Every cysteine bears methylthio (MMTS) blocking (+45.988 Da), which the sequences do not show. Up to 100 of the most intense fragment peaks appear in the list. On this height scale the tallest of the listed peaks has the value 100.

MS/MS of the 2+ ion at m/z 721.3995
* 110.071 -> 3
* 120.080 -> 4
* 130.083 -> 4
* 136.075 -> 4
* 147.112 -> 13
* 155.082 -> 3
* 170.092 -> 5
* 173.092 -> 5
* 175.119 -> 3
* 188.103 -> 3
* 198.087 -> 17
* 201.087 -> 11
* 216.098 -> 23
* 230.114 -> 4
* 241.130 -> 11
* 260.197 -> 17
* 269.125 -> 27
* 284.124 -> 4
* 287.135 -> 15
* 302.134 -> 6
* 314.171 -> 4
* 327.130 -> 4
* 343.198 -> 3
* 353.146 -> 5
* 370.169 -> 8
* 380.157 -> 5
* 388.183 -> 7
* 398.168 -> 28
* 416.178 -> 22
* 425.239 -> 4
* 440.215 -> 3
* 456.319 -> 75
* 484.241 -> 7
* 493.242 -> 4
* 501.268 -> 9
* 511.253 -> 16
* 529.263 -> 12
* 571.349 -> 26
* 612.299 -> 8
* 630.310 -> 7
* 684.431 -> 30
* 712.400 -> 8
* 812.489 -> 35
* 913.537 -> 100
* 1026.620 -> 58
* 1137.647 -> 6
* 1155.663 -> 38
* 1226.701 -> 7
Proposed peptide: GGTAELTQIDPVLK
ID confidence: very high
Modified residues: none
Monoisotopic mass: 1440.7824 Da
Mass error: +1.4 ppm
Share of listed intensity explained: 90%
Bonds covered: 10 of 13
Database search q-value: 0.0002
Taxon: Heligmosomoides polygyrus
Residues whose order the peaks leave open: G1-T3, P11-V12
Assignments:
147.112 y1
155.082 internal TA-H2O
173.092 internal TA
188.103 a3
198.087 b3-H2O
201.087 internal AE
216.098 b3
230.114 internal TQ
260.197 y2
269.125 b4-H2O
284.124 internal TAE-H2O
287.135 b4
302.134 internal TAE
314.171 internal AEL
343.198 internal LTQ
388.183 a5
398.168 b5-H2O
416.178 b5
425.239 internal IDPV
456.319 y4
501.268 a6
511.253 b6-H2O
529.263 b6
571.349 y5
612.299 b7-H2O
630.310 b7
684.431 y6
712.400 p-H2O++
812.489 y7
913.537 y8
1026.620 y9
1137.647 y10-H2O
1155.663 y10
1226.701 y11

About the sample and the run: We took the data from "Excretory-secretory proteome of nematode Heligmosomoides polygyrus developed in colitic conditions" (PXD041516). The sample was sourced from Heligmosomoides polygyrus bakeri. Sample conditions: material: excretory-secretory products; time: L4 stage (6 days post infection). Digestion protease: trypsin. These spectra were measured on LTQ Orbitrap Elite.